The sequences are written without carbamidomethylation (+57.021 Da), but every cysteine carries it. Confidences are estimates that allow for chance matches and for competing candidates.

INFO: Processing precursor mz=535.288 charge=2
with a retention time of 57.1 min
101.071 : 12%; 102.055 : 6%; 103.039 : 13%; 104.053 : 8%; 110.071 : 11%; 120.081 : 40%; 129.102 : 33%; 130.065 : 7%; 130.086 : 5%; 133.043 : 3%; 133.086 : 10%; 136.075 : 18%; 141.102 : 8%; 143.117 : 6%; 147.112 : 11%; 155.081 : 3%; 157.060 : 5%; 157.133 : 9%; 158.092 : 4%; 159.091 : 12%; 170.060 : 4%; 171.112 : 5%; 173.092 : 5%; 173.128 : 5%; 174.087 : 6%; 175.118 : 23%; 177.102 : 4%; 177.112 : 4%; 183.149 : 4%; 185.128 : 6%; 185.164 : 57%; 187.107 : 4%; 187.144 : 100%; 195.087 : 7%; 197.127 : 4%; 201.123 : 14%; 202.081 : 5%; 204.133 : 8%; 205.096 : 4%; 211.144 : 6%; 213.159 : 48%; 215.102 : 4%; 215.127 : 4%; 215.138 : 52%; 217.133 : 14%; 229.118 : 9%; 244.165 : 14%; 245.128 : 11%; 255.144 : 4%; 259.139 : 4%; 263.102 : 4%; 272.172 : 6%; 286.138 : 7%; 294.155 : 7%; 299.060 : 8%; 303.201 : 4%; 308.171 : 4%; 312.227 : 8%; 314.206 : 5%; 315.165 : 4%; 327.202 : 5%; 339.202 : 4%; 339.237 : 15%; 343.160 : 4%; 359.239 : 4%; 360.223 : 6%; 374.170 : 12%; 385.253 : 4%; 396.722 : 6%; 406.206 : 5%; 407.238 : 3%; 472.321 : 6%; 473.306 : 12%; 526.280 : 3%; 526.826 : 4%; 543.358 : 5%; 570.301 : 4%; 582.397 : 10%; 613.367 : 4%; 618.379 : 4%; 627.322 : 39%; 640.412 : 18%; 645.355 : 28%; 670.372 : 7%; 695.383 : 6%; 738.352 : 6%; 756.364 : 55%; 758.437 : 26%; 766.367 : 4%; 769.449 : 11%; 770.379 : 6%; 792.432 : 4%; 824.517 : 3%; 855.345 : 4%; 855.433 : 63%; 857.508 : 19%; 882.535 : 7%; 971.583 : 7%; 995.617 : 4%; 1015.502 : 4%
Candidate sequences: {"TLVEGFFTR": 0.99}
Theoretical neutral mass: 1068.5604 Da
Share of listed intensity explained: 36%
Backbone bonds with an ion: 5 of 8
Residues whose order the peaks leave open: T1-L2, F6-T8
Marked peaks: 102.055 -> imm E, 120.081 -> imm F, 158.092 -> y(1)-NH3, 175.118 -> y(1), 187.144 -> a(2), 197.127 -> b(2)-H2O, 215.138 -> b(2), 259.139 -> y(2)-NH3, 286.138 -> VEG internal, 314.206 -> b(3), 406.206 -> y(3)-NH3, 526.280 -> prec-H2O^2, 570.301 -> y(4), 627.322 -> y(5), 738.352 -> y(6)-H2O, 756.364 -> y(6), 855.433 -> y(7)
Probable second peptide in the scan: VLVIGDLGVGK (2+, m/z 535.34): 147.112 -> y(1), 204.133 -> y(2), 213.159 -> b(2), 303.201 -> y(3), 312.227 -> b(3), 360.223 -> y(4), 473.306 -> y(5), 645.355 -> y(7), 758.437 -> y(8), 857.508 -> y(9)

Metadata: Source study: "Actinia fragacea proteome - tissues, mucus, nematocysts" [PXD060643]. The biological material was derived from Actinia fragacea. Sample details: material: nematocysts; extract: SDT buffer protein extract, trypsin digest. Protease used: trypsin. Recorded on Q Exactive HF.